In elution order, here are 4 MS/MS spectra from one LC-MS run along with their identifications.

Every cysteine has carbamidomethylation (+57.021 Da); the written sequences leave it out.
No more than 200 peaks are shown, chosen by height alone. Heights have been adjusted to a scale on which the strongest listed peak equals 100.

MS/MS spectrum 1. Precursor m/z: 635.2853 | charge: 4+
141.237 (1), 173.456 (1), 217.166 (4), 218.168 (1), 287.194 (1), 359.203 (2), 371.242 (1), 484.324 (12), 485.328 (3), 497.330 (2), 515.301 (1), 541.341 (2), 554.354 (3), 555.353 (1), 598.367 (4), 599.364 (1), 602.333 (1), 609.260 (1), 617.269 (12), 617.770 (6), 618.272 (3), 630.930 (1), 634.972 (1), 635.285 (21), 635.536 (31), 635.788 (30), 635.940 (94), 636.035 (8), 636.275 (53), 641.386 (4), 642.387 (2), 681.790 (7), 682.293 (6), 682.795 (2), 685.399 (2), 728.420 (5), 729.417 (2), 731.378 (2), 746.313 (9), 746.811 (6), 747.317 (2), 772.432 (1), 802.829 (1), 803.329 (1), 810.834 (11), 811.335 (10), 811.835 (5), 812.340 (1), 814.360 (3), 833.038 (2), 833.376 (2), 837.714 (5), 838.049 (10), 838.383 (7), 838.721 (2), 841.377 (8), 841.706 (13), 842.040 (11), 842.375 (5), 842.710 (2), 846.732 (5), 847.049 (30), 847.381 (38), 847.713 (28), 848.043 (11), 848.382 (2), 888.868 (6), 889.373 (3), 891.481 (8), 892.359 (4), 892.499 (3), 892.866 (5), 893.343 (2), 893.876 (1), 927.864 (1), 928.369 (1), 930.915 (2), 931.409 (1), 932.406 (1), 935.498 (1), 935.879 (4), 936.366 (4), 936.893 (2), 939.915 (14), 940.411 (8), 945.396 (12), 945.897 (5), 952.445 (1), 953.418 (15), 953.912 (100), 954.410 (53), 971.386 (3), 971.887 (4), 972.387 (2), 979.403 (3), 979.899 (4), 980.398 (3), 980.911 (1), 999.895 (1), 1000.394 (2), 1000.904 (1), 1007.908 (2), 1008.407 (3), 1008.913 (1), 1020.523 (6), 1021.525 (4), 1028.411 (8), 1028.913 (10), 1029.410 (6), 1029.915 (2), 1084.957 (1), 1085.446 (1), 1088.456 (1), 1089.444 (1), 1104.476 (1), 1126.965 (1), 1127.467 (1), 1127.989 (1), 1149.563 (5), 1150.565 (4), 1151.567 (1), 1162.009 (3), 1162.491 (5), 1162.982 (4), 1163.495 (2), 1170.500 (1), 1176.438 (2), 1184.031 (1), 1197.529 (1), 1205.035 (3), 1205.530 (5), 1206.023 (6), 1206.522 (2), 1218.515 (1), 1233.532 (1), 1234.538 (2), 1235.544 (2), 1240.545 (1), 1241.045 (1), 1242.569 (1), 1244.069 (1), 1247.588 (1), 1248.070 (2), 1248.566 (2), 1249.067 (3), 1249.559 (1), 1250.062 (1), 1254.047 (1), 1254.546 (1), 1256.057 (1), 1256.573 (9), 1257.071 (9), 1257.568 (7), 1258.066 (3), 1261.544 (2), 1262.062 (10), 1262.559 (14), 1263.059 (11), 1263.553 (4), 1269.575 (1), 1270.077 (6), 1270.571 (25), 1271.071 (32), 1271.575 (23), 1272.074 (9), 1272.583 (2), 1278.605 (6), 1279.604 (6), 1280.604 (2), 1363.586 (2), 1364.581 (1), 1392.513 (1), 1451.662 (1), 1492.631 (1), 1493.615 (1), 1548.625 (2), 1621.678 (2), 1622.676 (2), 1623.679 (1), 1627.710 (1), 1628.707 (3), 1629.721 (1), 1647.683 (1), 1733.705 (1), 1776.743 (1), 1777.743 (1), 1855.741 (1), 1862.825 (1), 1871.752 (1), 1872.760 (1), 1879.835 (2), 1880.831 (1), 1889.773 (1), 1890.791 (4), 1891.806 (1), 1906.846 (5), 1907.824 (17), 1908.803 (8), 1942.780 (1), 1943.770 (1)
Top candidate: KAGPLGGSSYEEEEEEEGGGGGERK
Chance of being right: 90%
Close rivals: -
Peak labels: 217.166 (c2), 218.168 (c2 isotope), 287.194 (z2), 371.242 (c4), 484.324 (c5), 485.328 (c5 isotope), 541.341 (c6), 598.367 (c7), 609.260 (z12²⁺), 635.285 (precursor⁴⁺), 635.536 (precursor⁴⁺ isotope), 635.788 (precursor⁴⁺ 2nd isotope), 636.035 (precursor⁴⁺ 3rd isotope), 685.399 (c8), 772.432 (c9), 802.829 (z15²⁺), 803.329 (z15²⁺ isotope), 927.864 (z17²⁺), 928.369 (z17²⁺ isotope), 935.498 (c10), 971.386 (z18²⁺), 971.887 (z18²⁺ isotope), 972.387 (z18²⁺ 2nd isotope), 999.895 (z19²⁺), 1000.394 (z19²⁺ isotope), 1000.904 (z19²⁺ 2nd isotope), 1028.411 (z20²⁺), 1028.913 (z20²⁺ isotope), 1029.410 (z20²⁺ 2nd isotope), 1029.915 (z20²⁺ 3rd isotope), 1084.957 (z21²⁺), 1088.456 (z11), 1126.965 (c23²⁺), 1127.467 (c23²⁺ isotope), 1162.009 (z23²⁺), 1197.529 (z24²⁺), 1205.035 (c24²⁺), 1205.530 (c24²⁺ isotope), 1206.023 (c24²⁺ 2nd isotope), 1206.522 (c24²⁺ 3rd isotope), 1233.532 (y12), 1234.538 (y12 isotope), 1235.544 (y12 2nd isotope), 1451.662 (c14), 1855.741 (z17+H), 1942.780 (z18+H), 1943.770 (z18+H isotope)

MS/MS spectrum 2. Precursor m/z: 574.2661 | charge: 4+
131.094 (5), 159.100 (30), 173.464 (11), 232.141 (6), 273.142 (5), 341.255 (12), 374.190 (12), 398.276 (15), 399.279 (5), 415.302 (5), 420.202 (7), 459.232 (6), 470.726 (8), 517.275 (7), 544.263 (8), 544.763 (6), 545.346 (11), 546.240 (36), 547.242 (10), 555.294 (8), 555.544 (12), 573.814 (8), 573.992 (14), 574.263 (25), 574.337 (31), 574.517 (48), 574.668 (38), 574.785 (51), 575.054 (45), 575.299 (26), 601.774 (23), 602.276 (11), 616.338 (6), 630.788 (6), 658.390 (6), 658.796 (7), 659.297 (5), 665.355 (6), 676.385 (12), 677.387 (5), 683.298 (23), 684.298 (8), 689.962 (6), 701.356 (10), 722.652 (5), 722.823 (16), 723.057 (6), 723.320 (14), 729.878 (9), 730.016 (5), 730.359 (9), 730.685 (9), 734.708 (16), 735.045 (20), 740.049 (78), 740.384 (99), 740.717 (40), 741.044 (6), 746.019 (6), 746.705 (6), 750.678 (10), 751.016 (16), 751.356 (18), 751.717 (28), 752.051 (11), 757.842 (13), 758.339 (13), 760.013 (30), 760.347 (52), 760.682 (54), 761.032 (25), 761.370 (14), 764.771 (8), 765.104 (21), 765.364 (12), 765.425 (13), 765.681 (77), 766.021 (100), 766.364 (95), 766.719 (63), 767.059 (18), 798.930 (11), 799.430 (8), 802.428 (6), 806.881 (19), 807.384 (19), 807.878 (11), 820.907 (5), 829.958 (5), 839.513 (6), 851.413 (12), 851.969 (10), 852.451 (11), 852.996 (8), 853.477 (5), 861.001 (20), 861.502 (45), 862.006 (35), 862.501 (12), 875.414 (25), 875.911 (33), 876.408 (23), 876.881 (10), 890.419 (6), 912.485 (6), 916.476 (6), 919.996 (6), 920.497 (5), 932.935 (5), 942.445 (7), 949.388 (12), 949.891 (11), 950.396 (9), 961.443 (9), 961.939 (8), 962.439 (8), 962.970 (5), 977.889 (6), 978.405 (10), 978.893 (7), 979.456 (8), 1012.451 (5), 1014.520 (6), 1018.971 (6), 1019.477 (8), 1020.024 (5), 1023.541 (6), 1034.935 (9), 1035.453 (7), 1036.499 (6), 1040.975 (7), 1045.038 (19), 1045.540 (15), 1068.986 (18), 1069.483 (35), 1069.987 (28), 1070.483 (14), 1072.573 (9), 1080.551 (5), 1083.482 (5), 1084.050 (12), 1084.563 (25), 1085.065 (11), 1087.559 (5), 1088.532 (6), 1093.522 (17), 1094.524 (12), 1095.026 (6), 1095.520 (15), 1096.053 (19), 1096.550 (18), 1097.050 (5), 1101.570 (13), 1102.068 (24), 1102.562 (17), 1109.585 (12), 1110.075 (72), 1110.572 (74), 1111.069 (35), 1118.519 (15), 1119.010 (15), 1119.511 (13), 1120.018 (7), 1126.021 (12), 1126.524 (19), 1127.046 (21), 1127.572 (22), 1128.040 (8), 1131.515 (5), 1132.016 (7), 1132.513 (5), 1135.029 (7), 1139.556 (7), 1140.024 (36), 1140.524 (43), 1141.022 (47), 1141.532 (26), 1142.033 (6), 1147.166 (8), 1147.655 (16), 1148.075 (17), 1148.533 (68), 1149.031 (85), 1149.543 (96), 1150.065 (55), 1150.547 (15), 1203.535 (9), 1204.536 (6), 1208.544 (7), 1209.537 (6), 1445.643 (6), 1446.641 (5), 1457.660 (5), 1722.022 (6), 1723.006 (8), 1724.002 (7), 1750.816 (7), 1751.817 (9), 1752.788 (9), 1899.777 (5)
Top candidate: IIPGFM(ox)CQGGDFTRHNGTGGR
Chance of being right: 90%
Close rivals: -
Peak labels: 159.100 (z1), 232.141 (y2), 273.142 (z3), 341.255 (c3), 374.190 (z4), 398.276 (c4), 399.279 (c4 isotope), 420.202 (z12³⁺), 545.346 (c5), 875.911 (c15²⁺), 876.408 (c15²⁺ isotope), 932.935 (c16²⁺), 949.388 (z17²⁺), 949.891 (z17²⁺ isotope), 950.396 (z17²⁺ 2nd isotope), 961.443 (c17²⁺), 961.939 (c17²⁺ isotope), 962.439 (c17²⁺ 2nd isotope), 979.456 (c8-H), 1068.986 (c20²⁺), 1069.483 (c20²⁺ isotope), 1069.987 (c20²⁺ 2nd isotope), 1070.483 (c20²⁺ 3rd isotope), 1457.660 (c13), 1750.816 (c15), 1751.817 (c15 isotope)

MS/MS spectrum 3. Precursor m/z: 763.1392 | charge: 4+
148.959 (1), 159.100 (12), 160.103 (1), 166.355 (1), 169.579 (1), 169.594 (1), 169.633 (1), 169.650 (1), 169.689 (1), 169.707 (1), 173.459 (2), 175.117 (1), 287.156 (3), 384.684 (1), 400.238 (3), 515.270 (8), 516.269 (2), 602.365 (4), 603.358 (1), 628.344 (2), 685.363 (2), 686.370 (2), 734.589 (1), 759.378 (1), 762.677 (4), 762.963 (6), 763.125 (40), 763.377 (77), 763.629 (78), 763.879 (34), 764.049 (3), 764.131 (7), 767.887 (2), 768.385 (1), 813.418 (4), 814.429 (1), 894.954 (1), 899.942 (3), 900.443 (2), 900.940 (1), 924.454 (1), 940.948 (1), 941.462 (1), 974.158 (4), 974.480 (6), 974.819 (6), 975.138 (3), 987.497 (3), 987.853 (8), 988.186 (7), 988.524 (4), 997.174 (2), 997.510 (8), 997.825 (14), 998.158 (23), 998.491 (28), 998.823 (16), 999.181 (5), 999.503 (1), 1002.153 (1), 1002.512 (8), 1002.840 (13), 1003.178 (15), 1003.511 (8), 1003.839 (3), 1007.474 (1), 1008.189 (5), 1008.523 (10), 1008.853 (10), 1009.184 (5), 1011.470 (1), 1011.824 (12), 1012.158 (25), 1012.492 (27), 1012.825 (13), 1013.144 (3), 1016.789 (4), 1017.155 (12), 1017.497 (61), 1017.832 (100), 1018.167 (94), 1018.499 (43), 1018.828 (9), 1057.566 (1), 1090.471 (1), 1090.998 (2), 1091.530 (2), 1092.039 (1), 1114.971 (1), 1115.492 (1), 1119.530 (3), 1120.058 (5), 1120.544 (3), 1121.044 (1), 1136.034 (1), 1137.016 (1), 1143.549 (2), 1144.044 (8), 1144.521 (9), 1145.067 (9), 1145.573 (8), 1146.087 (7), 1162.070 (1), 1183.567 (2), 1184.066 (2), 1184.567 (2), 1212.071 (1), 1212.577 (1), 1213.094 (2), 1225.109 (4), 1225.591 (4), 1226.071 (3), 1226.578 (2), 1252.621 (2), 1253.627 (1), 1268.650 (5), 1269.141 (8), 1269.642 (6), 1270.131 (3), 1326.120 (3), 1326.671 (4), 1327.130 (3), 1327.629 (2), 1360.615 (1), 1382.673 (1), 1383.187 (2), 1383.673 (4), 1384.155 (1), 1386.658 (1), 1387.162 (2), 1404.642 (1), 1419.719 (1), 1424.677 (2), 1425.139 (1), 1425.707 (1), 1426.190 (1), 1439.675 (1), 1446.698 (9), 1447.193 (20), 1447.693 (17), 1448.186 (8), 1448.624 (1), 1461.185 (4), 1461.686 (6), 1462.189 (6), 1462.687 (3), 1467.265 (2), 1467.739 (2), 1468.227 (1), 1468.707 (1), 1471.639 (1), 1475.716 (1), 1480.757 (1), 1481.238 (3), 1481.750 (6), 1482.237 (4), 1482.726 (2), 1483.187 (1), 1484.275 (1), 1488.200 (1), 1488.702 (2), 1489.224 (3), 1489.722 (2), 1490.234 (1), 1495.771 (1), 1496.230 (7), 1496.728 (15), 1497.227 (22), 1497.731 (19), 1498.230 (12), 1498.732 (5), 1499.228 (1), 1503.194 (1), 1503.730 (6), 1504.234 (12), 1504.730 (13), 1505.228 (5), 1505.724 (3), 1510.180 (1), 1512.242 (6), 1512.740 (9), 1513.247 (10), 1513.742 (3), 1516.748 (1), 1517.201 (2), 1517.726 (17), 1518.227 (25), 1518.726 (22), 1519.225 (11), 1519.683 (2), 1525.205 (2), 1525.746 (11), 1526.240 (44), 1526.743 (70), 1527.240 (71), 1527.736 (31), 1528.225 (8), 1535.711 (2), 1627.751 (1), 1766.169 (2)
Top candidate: IDISRRGNAGDCLANPAVPWGQGIDIQR
Chance of being right: 90%
Close rivals: -
Peak labels: 159.100 (z1), 160.103 (z1 isotope), 175.117 (y1), 287.156 (z2), 400.238 (z3), 515.270 (z4), 516.269 (z4+H), 602.365 (c5), 628.344 (z5), 685.363 (z6), 686.370 (z6 isotope), 767.887 (z14²⁺), 768.385 (z14²⁺ isotope), 813.418 (z7), 814.429 (z7+H), 899.942 (c17²⁺), 900.443 (c17²⁺ isotope), 900.940 (c17²⁺ 2nd isotope), 974.158 (z27³⁺), 1057.566 (c10), 1119.530 (c21²⁺), 1183.567 (c22²⁺), 1184.066 (c22²⁺ isotope), 1184.567 (c22²⁺ 2nd isotope), 1212.071 (c23²⁺), 1212.577 (c23²⁺ isotope), 1225.109 (z23²⁺), 1252.621 (z11), 1253.627 (z11 isotope), 1268.650 (c24²⁺), 1269.141 (c24²⁺ isotope), 1269.642 (c24²⁺ 2nd isotope), 1326.120 (c25²⁺), 1382.673 (c26²⁺), 1383.187 (c26²⁺ isotope), 1446.698 (c27²⁺), 1447.193 (c27²⁺ isotope), 1447.693 (c27²⁺ 2nd isotope), 1448.186 (c27²⁺ 3rd isotope)

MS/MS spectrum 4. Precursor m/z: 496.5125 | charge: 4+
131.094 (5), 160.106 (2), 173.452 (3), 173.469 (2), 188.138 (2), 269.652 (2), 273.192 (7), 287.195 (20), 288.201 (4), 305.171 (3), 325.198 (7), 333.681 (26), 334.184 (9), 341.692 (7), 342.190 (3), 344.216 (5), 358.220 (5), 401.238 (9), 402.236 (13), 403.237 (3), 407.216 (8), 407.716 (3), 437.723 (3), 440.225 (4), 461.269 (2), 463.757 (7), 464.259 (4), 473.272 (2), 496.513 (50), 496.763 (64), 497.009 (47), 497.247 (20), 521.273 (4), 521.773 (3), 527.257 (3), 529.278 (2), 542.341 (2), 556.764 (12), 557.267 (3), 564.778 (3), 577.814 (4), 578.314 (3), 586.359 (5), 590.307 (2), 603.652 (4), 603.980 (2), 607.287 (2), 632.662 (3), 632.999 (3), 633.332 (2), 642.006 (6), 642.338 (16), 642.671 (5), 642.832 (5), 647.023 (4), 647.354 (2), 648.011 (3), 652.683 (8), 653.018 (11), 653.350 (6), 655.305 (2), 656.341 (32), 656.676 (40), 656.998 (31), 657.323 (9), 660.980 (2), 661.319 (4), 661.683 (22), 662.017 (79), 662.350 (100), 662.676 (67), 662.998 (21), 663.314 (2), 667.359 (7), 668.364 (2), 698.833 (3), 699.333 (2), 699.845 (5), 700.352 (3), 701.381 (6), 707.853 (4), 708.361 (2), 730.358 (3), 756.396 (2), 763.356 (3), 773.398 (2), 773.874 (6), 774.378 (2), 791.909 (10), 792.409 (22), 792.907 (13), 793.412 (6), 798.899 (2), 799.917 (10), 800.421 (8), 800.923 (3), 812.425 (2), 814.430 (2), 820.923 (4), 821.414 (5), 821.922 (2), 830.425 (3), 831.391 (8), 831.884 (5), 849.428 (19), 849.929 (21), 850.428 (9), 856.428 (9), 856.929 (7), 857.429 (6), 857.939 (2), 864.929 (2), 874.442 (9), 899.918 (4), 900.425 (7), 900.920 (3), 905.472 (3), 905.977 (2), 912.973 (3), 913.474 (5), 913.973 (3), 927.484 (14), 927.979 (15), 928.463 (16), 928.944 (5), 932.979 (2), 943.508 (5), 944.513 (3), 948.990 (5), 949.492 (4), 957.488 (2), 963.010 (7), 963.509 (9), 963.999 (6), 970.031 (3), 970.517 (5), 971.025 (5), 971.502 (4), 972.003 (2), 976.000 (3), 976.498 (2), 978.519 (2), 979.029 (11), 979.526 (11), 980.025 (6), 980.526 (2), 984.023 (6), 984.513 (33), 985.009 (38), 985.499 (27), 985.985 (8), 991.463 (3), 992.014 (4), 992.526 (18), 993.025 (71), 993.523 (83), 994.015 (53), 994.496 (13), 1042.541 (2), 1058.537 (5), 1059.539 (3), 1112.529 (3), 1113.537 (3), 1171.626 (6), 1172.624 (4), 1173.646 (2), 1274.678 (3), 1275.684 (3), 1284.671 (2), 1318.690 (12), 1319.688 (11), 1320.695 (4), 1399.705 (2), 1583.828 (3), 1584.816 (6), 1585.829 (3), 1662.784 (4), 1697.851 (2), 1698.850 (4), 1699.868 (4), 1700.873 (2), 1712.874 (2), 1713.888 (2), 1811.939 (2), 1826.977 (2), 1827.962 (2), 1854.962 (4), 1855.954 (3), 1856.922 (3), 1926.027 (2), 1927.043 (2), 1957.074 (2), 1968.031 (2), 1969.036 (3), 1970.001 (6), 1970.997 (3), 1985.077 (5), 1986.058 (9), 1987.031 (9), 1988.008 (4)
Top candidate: AALEAIDELDLFGAHGGRK
Chance of being right: 99%
Close rivals: -
Peak labels: 131.094 (z1), 160.106 (c2), 269.652 (z5²⁺), 273.192 (c3), 287.195 (z2), 288.201 (z2+H), 305.171 (z6²⁺), 333.681 (z7²⁺), 334.184 (z7²⁺ isotope), 344.216 (z3), 401.238 (z4), 402.236 (c4), 403.237 (c4 isotope), 407.216 (z8²⁺), 407.716 (z8²⁺ isotope), 463.757 (z9²⁺), 464.259 (z9²⁺ isotope), 473.272 (c5), 496.513 (precursor⁴⁺), 496.763 (precursor⁴⁺ isotope), 497.009 (precursor⁴⁺ 2nd isotope), 521.273 (z10²⁺), 521.773 (z10²⁺ isotope), 577.814 (z11²⁺), 578.314 (z11²⁺ isotope), 586.359 (c6), 632.662 (z18³⁺), 632.999 (z18³⁺ isotope), 633.332 (z18³⁺ 2nd isotope), 661.683 (precursor³⁺), 667.359 (z7+H), 668.364 (z7+H isotope), 699.845 (z13²⁺), 700.352 (z13²⁺ isotope), 701.381 (c7), 756.396 (z14²⁺), 791.909 (z15²⁺), 792.409 (c15²⁺), 792.907 (c15²⁺ isotope), 793.412 (c15²⁺ 2nd isotope), 814.430 (z8+H), 820.923 (c16²⁺), 830.425 (c8), 849.428 (c17²⁺), 849.929 (c17²⁺ isotope), 850.428 (c17²⁺ 2nd isotope), 856.428 (z16²⁺), 856.929 (z16²⁺ isotope), 857.429 (z16²⁺ 2nd isotope), 912.973 (z17²⁺), 913.474 (z17²⁺ isotope), 913.973 (z17²⁺ 2nd isotope), 927.484 (c18²⁺), 927.979 (c18²⁺ isotope), 943.508 (c9), 944.513 (c9 isotope), 992.014 (precursor²⁺), 1042.541 (z10+H), 1058.537 (c10), 1059.539 (c10 isotope), 1171.626 (c11), 1172.624 (c11 isotope), 1284.671 (z12+H), 1318.690 (c12), 1319.688 (c12 isotope), 1320.695 (c12 2nd isotope), 1399.705 (z13+H), 1583.828 (z15+H), 1697.851 (c17), 1698.850 (c17 isotope)

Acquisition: The sample originates from Mus musculus. Cross-linking mass spectrometry with the MS-cleavable cross-linker DSSO was used to map protein-protein interactions and complex architecture in synaptosome and microsome fractions from mouse hippocampus and cerebellum. Each preparation was fractionated by strong cation exchange and the later, higher-charged fractions were analysed by LC-MS. Synaptosomes/microsomes isolated by sucrose-gradient centrifugation, cross-linked with 1 mM DSSO, reduced, alkylated, Lys-C/trypsin digested, SCX fractionated; C18 reversed-phase LC on Orbitrap with CID-MS2-MS3-ETD-MS2 acquisition. Conditions of this sample: run type: fraction series; strain: C57BL/6; material: hippocampus; extract: synaptosome fraction; treatment: DSSO cross-linking; fraction: SCX fraction 18. Digestion of the proteins employed trypsin. The measurements used LTQ Orbitrap Elite as the mass spectrometer and ETD for fragmentation.